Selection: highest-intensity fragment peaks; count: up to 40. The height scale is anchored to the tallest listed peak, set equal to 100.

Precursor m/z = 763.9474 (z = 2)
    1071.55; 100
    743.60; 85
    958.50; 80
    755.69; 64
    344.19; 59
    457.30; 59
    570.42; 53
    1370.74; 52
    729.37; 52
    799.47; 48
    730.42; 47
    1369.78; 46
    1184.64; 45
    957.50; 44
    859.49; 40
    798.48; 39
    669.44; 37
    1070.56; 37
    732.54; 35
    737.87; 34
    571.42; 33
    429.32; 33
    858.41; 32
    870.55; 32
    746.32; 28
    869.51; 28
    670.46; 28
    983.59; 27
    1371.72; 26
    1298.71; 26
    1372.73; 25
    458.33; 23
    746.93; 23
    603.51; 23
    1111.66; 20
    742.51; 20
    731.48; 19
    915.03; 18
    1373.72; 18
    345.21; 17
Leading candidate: (tmt)-NIIVEALQNQR (99%)
Elemental formula: C63[13C]4H116N19[15N]O20
Calculated mass: 1525.8779 Da
Intensity explained: 32%
Bond coverage: 6 of 10
Protein match: Fibronectin (Fn1, P11276)
Location: 2259-2269
Stretches of unproven order: L7-R11
Marked peaks:
    1071.55; 100 "n/a"
    743.60; 85 "n/a"
    958.50; 80 "n/a"
    755.69; 64 "n/a"
    344.19; 59 "b1+"
    457.30; 59 "b2+"
    570.42; 53 "b3+"
    1370.74; 52 "n/a"
    729.37; 52 "y6+"
    799.47; 48 "n/a"
    730.42; 47 "n/a"
    1369.78; 46 "n/a"
    1184.64; 45 "n/a"
    957.50; 44 "y8+"
    859.49; 40 "n/a"
    798.48; 39 "b5+"
    669.44; 37 "b4+"
    1070.56; 37 "y9+"
    732.54; 35 "n/a"
    737.87; 34 "n/a"
    571.42; 33 "n/a"
    429.32; 33 "a2+"
    858.41; 32 "y7+"
    870.55; 32 "n/a"
    746.32; 28 "n/a"
    869.51; 28 "b6+"
    670.46; 28 "n/a"
    983.59; 27 "n/a"
    1371.72; 26 "n/a"
    1298.71; 26 "n/a"
    1372.73; 25 "n/a"
    458.33; 23 "b2+ isotope"
    746.93; 23 "n/a"
    603.51; 23 "n/a"
    1111.66; 20 "n/a"
    742.51; 20 "n/a"
    731.48; 19 "n/a"
    915.03; 18 "n/a"
    1373.72; 18 "n/a"
    345.21; 17 "n/a"

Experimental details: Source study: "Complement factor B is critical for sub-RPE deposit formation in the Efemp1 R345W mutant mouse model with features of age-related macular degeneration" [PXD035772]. The material is from Mus musculus. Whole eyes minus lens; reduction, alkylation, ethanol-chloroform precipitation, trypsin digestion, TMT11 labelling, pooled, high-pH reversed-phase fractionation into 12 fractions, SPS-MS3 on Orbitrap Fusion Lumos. Proteolysis: trypsin. Precursors were fragmented using CID; instrument: Orbitrap Fusion Lumos. Fragment tolerance: 0.5 m/z.